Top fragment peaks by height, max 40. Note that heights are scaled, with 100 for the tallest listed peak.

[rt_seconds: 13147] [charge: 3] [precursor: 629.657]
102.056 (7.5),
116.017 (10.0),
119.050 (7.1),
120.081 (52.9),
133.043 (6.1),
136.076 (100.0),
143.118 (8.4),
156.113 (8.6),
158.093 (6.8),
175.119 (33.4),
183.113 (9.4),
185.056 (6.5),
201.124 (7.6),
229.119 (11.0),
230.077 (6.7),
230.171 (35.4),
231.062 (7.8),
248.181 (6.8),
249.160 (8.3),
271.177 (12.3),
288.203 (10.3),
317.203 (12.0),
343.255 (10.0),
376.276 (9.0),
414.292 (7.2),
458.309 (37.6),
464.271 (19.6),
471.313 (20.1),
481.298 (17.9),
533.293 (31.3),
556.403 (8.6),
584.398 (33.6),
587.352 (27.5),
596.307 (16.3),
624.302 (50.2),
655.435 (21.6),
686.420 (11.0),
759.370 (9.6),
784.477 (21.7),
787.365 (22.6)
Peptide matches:
1) (tmt)-SFC(cam)YIDDAVEGIIR [confident]
Formula: C81[13C]4H132N19[15N]O26S
Calculated mass: 1885.9447 Da
Explained intensity: 66%
Bond coverage: 9 of 13
Observed mass: 1885.949 Da
Order not fixed by the main ion series: I5-A8, G11-I12
Assigned peaks:
ion	m/z
immonium Y	136.08
immonium F	120.08
b3	624.30
y4	458.31
intact tag	230.17
y1	175.12
y5	587.35
b4	787.37
b2	464.27
a3	596.31
y2-NH3	271.18
b1	317.20
int(ID)	229.12
y6	686.42
y2	288.20
a4	759.37
int(DD)	231.06
int(ID-CO)	201.12
immonium E	102.06
y1-NH3	158.09
immonium C(cam)	133.04

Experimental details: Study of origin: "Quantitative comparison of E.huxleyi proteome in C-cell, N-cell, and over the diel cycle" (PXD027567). Origin (species): Emiliania huxleyi. Digest: trypsin. The instrument in this experiment was Q Exactive HF; ions were fragmented by HCD.